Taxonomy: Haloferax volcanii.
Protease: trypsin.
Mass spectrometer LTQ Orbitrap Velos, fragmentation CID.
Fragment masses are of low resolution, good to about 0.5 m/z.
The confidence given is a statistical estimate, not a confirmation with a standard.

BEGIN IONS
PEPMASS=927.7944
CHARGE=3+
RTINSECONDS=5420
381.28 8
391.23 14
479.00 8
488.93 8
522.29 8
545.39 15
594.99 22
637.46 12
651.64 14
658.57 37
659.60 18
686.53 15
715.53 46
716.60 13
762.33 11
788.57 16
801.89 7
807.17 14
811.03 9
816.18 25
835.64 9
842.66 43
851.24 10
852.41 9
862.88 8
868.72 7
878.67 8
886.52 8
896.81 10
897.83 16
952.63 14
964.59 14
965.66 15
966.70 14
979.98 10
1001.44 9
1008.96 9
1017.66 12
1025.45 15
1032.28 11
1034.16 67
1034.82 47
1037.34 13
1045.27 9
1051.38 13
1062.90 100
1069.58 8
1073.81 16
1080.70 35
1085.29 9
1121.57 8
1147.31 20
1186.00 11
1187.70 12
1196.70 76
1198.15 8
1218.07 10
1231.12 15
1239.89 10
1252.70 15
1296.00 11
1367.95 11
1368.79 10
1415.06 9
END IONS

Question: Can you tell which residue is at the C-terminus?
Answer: That is arginine (R).

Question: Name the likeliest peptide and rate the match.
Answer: VLHESLTHGVDLIDTADSYGPAVSER (prob. 99%)

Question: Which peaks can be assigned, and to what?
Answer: b(11)(2+) at 594.99; b(12)(2+) or a(6) at 651.64; y(6) at 658.57; y(6) M+1 at 659.60; y(7) at 715.53; y(7) M+1 at 716.60; y(15)-H2O(2+) at 788.57; b(15)-H2O(2+) at 807.17; b(15)(2+) at 816.18; b(16)-H2O(2+) at 842.66; y(8) at 878.67; b(18)(2+) at 952.63; y(9) at 965.66; b(19)(2+) at 1034.16; b(20)(2+) at 1062.90; b(10) at 1073.81; y(10) at 1080.70; b(24)(2+) at 1239.89; y(12) at 1252.70; b(13) at 1415.06

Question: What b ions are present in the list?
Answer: b10, b11, b13, b15, b18, b19, b20 and b24.

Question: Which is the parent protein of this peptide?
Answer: Aldo/keto reductase (FQA18_04220, A0A558GDR2), residues 46 to 71; the same sequence is also encoded elsewhere (other genes: 2).

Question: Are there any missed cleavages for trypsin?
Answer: Count: 0.